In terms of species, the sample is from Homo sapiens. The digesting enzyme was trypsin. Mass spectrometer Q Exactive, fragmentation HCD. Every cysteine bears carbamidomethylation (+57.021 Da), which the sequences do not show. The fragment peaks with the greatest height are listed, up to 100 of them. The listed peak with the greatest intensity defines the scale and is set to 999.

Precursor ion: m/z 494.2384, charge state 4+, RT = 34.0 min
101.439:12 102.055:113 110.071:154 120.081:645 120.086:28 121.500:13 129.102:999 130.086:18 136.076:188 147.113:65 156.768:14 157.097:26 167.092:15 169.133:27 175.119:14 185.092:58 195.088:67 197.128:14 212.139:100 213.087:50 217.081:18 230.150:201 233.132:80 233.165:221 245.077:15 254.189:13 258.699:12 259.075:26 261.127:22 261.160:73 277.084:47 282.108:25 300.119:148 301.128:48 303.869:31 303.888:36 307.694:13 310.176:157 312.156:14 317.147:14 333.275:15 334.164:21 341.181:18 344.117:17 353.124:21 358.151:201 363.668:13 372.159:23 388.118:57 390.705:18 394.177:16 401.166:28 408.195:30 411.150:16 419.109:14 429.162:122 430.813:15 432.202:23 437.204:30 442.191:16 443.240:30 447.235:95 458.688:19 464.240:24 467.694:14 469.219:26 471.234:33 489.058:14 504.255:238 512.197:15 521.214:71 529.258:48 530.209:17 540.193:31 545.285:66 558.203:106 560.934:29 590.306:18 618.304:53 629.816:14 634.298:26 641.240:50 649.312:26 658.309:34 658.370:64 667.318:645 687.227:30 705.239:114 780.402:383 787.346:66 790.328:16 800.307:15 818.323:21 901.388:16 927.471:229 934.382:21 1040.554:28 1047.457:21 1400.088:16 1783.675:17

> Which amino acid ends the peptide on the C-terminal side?
Lysine, symbol K.

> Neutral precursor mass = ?
The expression (m/z − 1.00728) × 4 evaluates to 1972.924 Da.

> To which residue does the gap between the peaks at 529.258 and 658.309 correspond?
Gap of 129.051 observed, consistent with residue mass 129.043 for glutamate (E).

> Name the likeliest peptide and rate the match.
TKPSDEEM[Oxidation]LFIYGHYK
How sure: very high, 99%
Next best: n/a

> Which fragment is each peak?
{"129.102": "y1-18", "120.081": "immonium F", "667.318": "y5", "780.402": "y6", "504.255": "y4", "927.471": "y7", "233.165": "LF-28 internal", "230.150": "b2", "358.151": "YGH internal", "136.076": "immonium Y", "310.176": "y2", "110.071": "immonium H", "300.119": "PSD internal", "429.162": "PSDE internal", "705.239": "PSDEEM[Oxidation] internal", "102.055": "immonium E", "558.203": "PSDEE internal", "212.139": "b2-18", "447.235": "y3", "233.132": "M[Oxidation]L-28 internal", "261.160": "LF internal", "521.214": "YGHY internal", "195.088": "GH internal", "787.346": "b7", "147.113": "y1", "185.092": "PS internal", "301.128": "HY internal", "529.258": "b5", "277.084": "EM[Oxidation] internal", "658.309": "b6", "471.234": "IYGH internal", "408.195": "M[Oxidation]LF internal", "1040.554": "y8", "259.075": "EM[Oxidation]-18 internal", "157.097": "PS-28 internal", "282.108": "PSD-18 internal", "464.240": "y7^2", "261.127": "M[Oxidation]L internal", "1047.457": "b9", "934.382": "b8", "334.164": "y5^2", "458.688": "b8-18^2", "217.081": "DE-28 internal", "130.086": "y1-17", "390.705": "y6^2", "394.177": "b7^2", "245.077": "DE internal", "167.092": "GH-28 internal", "467.694": "b8^2"}

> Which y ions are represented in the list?
y1, y2, y3, y4, y5, y6, y7 and y8.

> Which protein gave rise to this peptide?
Acyl-CoA-binding protein (DBI, P07108), residues 18 to 33.